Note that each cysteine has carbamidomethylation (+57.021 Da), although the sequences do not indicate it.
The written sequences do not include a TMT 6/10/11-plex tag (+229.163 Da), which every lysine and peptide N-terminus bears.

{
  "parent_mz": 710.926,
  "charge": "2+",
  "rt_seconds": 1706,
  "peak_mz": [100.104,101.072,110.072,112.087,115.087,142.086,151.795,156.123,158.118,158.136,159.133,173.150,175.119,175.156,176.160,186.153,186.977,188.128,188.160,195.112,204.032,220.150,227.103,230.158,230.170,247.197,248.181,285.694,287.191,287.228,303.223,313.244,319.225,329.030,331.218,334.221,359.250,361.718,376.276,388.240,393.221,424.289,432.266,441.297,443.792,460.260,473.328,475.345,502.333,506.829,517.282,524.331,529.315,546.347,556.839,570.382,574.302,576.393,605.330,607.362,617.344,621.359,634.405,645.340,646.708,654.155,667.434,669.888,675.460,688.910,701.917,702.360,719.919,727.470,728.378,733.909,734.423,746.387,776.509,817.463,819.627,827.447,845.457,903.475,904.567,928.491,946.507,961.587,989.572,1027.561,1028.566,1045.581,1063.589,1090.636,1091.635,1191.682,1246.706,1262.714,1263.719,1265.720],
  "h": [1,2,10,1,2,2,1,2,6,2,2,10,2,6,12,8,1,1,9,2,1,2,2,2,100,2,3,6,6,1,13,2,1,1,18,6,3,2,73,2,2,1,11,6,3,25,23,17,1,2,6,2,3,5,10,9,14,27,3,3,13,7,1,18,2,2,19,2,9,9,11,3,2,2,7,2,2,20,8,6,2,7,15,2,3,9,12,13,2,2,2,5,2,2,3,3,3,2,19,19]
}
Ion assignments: 376.276 -> y1+ +K, 475.345 -> y2+ +V, 576.393 -> y3+ +T, 675.460 -> y4+ +V, 776.509 -> y5+ +T, 904.567 -> y7+ +GA, 961.587 -> y8+ +G, 1090.636 -> y9+ +E, 331.218 -> b1+ +T, 460.260 -> b2+ +E, 517.282 -> b3+ +G, 574.302 -> b4+ +G, 645.340 -> b5+ +A, 746.387 -> b6+ +T, 845.457 -> b7+ +V, 946.507 -> b8+ +T, 1045.581 -> b9+ +V, 359.250 -> y1-NH3+, 728.378 -> b6-H2O+, 827.447 -> b7-H2O+, 928.491 -> b8-H2O+, 1027.561 -> b9-H2O+, 303.223 -> a1+, 432.266 -> a2+, 617.344 -> a5+, 817.463 -> a7+, 701.917 -> parent-H2O++, 230.170 -> cleaved tag, 1028.566 -> b9-H2O+ isotope
Best candidate: TEGGATVTVK (99%)
Modified residues: only the fixed ones | Elemental formula: C56[13C]8H111N13[15N]2O20 | Calculated monoisotopic mass: 1419.8339 Da | Share of listed intensity explained: 61% | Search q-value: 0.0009 | From protein: Myosin-4 (Myh4, Q5SX39) | Residues: 64-73 | Protein's organism: Mus musculus | Neutral mass: 1419.837 Da

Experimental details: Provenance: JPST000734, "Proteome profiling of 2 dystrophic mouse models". This one is from Mus musculus. Digestion enzyme: trypsin. Fragmentation was carried out by HCD, with Q Exactive as the instrument.